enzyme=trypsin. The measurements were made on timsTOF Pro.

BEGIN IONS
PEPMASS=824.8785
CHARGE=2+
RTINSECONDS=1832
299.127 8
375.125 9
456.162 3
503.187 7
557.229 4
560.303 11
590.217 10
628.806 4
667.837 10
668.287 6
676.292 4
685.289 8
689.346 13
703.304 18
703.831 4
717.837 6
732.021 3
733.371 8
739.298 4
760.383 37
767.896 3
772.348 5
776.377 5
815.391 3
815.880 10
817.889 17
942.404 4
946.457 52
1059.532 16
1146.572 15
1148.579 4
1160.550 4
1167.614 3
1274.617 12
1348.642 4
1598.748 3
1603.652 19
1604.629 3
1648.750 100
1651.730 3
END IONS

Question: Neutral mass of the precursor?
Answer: The value is 1647.742 Da, the product of (m/z − 1.00728) and 2.

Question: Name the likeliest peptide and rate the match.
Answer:
1. GDAMQSIWAEGEQVK - 99%

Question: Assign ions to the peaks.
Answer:
* 375.125 = b4
* 503.187 = b5
* 560.303 = y5
* 590.217 = b6
* 628.806 = y11-H2O^2
* 685.289 = b7-H2O
* 689.346 = y6
* 703.304 = b7
* 760.383 = y7
* 815.880 = precursor-H2O^2
* 942.404 = b9-H2O
* 946.457 = y8
* 1059.532 = y9
* 1146.572 = y10
* 1274.617 = y11
* 1648.750 = precursor

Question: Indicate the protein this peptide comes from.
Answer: acetylornithine transaminase (PDIGIT_LOCUS1533, A0A9W4U477), residues 494 to 508.

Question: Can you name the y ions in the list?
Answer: y5, y6, y7, y8, y9, y10 and y11.

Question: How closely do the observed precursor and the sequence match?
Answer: Calculation gives m/z 824.8854, hence an error of -8.4 ppm.